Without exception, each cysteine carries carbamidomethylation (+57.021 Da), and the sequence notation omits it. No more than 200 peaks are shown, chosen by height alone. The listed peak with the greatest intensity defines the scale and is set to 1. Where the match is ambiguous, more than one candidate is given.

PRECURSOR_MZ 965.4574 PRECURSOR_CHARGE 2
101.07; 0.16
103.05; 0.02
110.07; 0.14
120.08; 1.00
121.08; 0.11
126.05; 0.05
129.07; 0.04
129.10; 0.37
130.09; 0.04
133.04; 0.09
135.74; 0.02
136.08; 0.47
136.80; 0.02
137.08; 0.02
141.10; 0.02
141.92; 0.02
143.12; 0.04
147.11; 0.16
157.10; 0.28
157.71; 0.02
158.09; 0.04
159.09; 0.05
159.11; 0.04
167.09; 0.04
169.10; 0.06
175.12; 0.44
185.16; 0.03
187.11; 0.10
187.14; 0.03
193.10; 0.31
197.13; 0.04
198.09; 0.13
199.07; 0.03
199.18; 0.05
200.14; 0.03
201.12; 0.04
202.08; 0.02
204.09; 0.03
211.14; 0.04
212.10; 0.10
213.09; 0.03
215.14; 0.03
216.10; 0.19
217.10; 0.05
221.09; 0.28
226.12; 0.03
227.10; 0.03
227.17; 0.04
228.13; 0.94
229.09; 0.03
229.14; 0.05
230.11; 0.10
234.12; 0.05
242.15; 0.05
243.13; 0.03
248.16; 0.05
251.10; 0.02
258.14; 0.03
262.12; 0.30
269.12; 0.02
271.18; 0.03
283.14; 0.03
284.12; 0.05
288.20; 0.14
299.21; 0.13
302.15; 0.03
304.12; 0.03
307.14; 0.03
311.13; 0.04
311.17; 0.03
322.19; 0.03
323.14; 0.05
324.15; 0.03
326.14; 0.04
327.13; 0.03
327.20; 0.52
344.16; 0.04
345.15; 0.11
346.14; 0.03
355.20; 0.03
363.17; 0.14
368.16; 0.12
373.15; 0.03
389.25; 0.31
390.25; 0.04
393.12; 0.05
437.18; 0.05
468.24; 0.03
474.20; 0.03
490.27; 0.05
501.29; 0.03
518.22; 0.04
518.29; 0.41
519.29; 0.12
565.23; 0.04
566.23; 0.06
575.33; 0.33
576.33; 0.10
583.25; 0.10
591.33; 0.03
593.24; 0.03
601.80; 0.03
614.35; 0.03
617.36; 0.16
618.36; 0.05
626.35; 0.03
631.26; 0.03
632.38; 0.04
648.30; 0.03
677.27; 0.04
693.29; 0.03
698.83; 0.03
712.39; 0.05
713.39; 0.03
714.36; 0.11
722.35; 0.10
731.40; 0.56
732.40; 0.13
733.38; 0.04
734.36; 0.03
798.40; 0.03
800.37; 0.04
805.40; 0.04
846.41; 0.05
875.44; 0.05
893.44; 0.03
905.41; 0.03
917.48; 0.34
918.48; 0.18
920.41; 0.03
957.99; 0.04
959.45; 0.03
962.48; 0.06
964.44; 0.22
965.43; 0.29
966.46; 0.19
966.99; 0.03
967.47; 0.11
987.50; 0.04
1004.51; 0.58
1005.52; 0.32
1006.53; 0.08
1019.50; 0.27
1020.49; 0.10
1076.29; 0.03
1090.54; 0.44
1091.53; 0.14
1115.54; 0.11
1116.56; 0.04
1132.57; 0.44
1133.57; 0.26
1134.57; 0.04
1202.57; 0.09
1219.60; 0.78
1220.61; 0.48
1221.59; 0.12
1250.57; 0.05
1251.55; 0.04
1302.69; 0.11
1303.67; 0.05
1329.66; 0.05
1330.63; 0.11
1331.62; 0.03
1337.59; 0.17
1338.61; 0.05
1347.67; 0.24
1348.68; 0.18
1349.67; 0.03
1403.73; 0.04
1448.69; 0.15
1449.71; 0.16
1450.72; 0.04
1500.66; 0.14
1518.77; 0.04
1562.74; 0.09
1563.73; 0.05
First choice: GYFNTQSQSWNVETLR 99%
PTMs: none
Chemical formula: C85H124N24O28
Error: -0.7 ppm
Species: Homo sapiens
Residues whose order the peaks leave open: G1-Y2
Fragment assignments: Imm-Q (101.07); Imm-F (120.08); Imm-F isotope (121.08); Imm-Y (136.08); Imm-Y isotope (137.08); y1-NH3 (158.09); Imm-W (159.09); y1 (175.12); internal TL-CO (187.14); a2 (193.10); internal TL-H2O (197.13); internal NT-H2O (198.09); internal TQ-H2O (212.10); internal TL (215.14); internal NT (216.10); b2 (221.09); internal TQ (230.11); internal FN-CO (234.12); internal FN (262.12); y2-NH3 (271.18); y2 (288.20); internal NTQ-H2O (326.14); internal NTQ (344.16); internal FNT-H2O (345.15); internal FNT (363.17); b3 (368.16); y3 (389.25); y3 isotope (390.25); y4 (518.29); y4 isotope (519.29); b5-H2O (565.23); b5-NH3 (566.23); b5 (583.25); y5 (617.36); y5 isotope (618.36); b6-H2O (693.29); y6 (731.40); y6 isotope (732.40); y14-H2O²⁺ (846.41); y7 (917.48); y7 isotope (918.48); y8-NH3 (987.50); y8 (1004.51); y8 isotope (1005.52); y8 2nd isotope (1006.53); y9-NH3 (1115.54); y9 (1132.57); y9 isotope (1133.57); y9 2nd isotope (1134.57); y10-NH3 (1202.57); y10 (1219.60); y10 isotope (1220.61); y11-H2O (1329.66); y11-NH3 (1330.63); y11-NH3 isotope (1331.62); y11 (1347.67); y11 isotope (1348.68); y11 2nd isotope (1349.67); y12 (1448.69); y13 (1562.74); y13 isotope (1563.73)
Probable co-eluting peptide: VSINNTGLLGSYHPGVFR, charge 2, m/z 966.01; its peaks: b2 (187.11); y2 (322.19); y5 (575.33); y6 (712.39); y7 (875.44); y8 (962.48); y12 (1302.69)

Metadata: Species of origin: Homo sapiens. Recorded for this sample: run type: fraction series; strain: HCCLM3; material: cells; health: hepatocellular carcinoma; method: Q Exactive, data-dependent LC-MS/MS. The spectra were recorded with HCD fragmentation.